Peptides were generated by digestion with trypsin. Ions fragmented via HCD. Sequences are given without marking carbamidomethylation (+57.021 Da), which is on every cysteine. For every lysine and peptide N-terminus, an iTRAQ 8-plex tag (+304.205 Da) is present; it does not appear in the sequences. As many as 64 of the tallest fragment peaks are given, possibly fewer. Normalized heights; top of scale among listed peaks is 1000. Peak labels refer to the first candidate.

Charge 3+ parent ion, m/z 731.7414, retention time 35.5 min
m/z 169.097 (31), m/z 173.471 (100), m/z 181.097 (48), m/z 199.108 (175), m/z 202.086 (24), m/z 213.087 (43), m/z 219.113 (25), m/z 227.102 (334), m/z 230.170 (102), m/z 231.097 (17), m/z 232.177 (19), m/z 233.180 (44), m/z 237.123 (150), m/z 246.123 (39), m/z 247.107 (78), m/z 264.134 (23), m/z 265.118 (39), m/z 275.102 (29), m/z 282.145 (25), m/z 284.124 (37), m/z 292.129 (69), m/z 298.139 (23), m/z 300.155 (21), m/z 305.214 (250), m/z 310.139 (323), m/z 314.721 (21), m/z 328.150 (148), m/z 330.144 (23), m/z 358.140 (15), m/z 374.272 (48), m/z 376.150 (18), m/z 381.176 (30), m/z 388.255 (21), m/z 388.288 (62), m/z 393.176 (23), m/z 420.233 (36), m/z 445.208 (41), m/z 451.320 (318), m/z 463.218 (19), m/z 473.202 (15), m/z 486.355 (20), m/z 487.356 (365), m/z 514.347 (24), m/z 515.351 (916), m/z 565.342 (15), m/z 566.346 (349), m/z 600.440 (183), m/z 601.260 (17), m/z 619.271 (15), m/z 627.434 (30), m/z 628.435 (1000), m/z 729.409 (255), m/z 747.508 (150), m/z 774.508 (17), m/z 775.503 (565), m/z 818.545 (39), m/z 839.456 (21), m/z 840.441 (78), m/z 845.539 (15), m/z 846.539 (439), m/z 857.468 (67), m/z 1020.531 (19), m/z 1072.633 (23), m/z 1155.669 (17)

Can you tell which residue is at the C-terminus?
It is lysine (K).

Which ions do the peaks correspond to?
451.320  y(1)
566.346  y(2)
729.409  y(3)
857.468  y(4)
1020.531  y(5)
515.351  b(2)
628.435  b(3)
775.503  b(4)
846.539  b(5)
1072.633  b(7)
839.456  y(4)-H2O
840.441  y(4)-NH3
420.233  y(4)-H2O(2+)
1155.669  b(8)-H2O
374.272  a(1)
487.356  a(2)
600.440  a(3)
747.508  a(4)
818.545  a(5)
169.097  int. AP
199.108  int. PE-CO
213.087  int. ET-H2O
219.113  int. FA
227.102  int. PE
231.097  int. ET
237.123  int. TY-CO
247.107  int. TY-H2O
264.134  int. YQ-CO
265.118  int. TY
292.129  int. YQ
298.139  int. APE
310.139  int. PET-H2O
328.150  int. PET
393.176  int. TYQ
445.208  int. FAPE
619.271  int. PETYQ
305.214  tag ion

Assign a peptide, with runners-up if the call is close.
* PIIFAPETYQYDK, probability 0.99